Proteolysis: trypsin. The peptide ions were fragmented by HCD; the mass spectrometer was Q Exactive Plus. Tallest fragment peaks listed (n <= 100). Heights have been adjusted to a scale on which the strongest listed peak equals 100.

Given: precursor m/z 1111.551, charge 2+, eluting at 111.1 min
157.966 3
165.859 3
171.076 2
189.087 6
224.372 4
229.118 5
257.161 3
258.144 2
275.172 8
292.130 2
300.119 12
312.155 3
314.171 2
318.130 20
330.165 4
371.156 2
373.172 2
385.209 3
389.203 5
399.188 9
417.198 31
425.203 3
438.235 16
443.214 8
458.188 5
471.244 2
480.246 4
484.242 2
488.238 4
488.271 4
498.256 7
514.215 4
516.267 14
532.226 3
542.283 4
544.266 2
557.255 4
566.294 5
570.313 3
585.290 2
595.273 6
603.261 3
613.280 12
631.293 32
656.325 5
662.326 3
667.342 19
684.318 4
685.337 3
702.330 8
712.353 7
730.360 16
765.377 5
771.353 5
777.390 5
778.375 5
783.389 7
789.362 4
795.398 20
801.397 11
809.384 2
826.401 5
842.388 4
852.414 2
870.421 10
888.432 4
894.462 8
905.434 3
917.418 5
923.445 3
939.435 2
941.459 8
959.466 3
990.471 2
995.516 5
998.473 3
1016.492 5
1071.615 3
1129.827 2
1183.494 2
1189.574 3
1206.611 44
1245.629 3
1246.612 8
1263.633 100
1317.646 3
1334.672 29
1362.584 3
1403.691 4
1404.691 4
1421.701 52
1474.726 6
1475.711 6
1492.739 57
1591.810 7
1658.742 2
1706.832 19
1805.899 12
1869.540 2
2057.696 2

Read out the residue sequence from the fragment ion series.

Taking the precursor at m/z 1111.551 with its charge of 2+, we get a neutral mass of 2221.087 Da.

y ions, from the C-terminus, starting at water plus a proton (19.018):
y2 275.172: +256.154 = perhaps K + Q (order unknown)
y3 438.235: +163.063 = Y
y4 566.294: +128.059 = Q
y5 667.342: +101.048 = T
y6 795.398: +128.056 = Q
y7 894.462: +99.064 = V
y8 995.516: +101.054 = T
y10 1206.611: +211.095 = perhaps N + P (order unknown)
y11 1263.633: +57.022 = G
y12 1334.672: +71.039 = A
y13 1421.701: +87.029 = S
y14 1492.739: +71.038 = A
y15 1591.810: +99.071 = V
y16 1706.832: +115.022 = D
y17 1805.899: +99.067 = V
Subtract the last y ion from the whole peptide (MH+): 416.20 = a gap, not read here

From a start of one proton (1.007), the b ions read from the N-terminal end:
b2 189.087: +188.080 = perhaps G + M, or S + T (order unknown)
b3 318.130: +129.043 = E
b4 417.198: +99.068 = V
b5 516.267: +99.069 = V
b6 631.293: +115.026 = D
b7 730.360: +99.067 = V
b8 801.397: +71.037 = A
b9 888.432: +87.035 = S
b10 959.466: +71.034 = A
b11 1016.492: +57.026 = G

Sequence with mass gaps: [188.080]EVVDVASAG[211.095]TVQTQY[256.154].

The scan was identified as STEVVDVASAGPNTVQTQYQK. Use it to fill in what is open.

ST accounts for the 188.080 gap (calc. 188.080).
PN accounts for the 211.095 gap (calc. 211.096).
QK accounts for the 256.154 gap (calc. 256.154).
Total: 2221.086 Da calculated, 2221.087 Da from the precursor.

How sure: confident, 99%
Labelled peaks:
171.076 → b2-H2O
189.087 → b2
229.118 → internal-EV
257.161 → y2-H2O
258.144 → y2-NH3
275.172 → y2
292.130 → internal-QY
300.119 → b3-H2O
312.155 → internal-TEV-H2O
314.171 → internal-VVD
318.130 → b3
330.165 → internal-TEV
373.172 → internal-DVAS
385.209 → internal-VDVA
389.203 → a4
399.188 → b4-H2O
417.198 → b4
438.235 → y3
443.214 → internal-EVVD
488.271 → a5
498.256 → b5-H2O
516.267 → b5
566.294 → y4
613.280 → b6-H2O
631.293 → b6
667.342 → y5
712.353 → b7-H2O
730.360 → b7
777.390 → y6-H2O
778.375 → y6-NH3
783.389 → b8-H2O
795.398 → y6
801.397 → b8
870.421 → b9-H2O
888.432 → b9
894.462 → y7
941.459 → b10-H2O
959.466 → b10
995.516 → y8
998.473 → b11-H2O
1016.492 → b11
1189.574 → y10-NH3
1206.611 → y10
1245.629 → y11-H2O
1246.612 → y11-NH3
1263.633 → y11
1317.646 → y12-NH3
1334.672 → y12
1403.691 → y13-H2O
1404.691 → y13-H2O isotope
1421.701 → y13
1474.726 → y14-H2O
1475.711 → y14-NH3
1492.739 → y14
1591.810 → y15
1706.832 → y16
1805.899 → y17